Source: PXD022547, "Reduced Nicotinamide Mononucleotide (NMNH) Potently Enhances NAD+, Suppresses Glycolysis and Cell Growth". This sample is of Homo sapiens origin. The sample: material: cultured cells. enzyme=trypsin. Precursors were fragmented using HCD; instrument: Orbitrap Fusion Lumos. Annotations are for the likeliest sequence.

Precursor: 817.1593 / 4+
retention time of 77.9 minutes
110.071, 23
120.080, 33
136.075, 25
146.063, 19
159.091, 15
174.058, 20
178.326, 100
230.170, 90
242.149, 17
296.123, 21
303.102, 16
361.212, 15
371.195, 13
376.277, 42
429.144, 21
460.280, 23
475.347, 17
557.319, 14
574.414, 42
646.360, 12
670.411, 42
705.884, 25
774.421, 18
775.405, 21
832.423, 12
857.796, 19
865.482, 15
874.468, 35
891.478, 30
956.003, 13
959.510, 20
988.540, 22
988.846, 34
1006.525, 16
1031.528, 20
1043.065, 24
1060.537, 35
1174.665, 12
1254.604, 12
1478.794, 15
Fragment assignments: 376.277 -> y1, 705.884 -> y9(2+), 774.421 -> y10(2+), 874.468 -> y12(2+), 956.003 -> y13(2+), 1006.525 -> y14(2+), 857.796 -> y17(3+), 891.478 -> y18(3+), 959.510 -> y20(3+), 1031.528 -> y22(3+), 174.058 -> b1, 303.102 -> b2, 1254.604 -> b9, 865.482 -> y12-H2O(2+), 429.144 -> b4-H2O, 146.063 -> a1, 110.071 -> immonium H, 120.080 -> immonium F, 136.075 -> immonium Y, 230.170 -> tag ion
Suggested sequence: [Acetyl]-MESGFTSK[TMT6plex]DTYLSHFNPRDYLEK[TMT6plex]
Estimated probability: 99%
Precursor error: -2.6 ppm
Explained intensity: 50%
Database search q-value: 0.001
Source protein: Nicotinamide N-methyltransferase (NNMT, P40261)
Protein positions: 1-23
Neutral mass: 3264.608 Da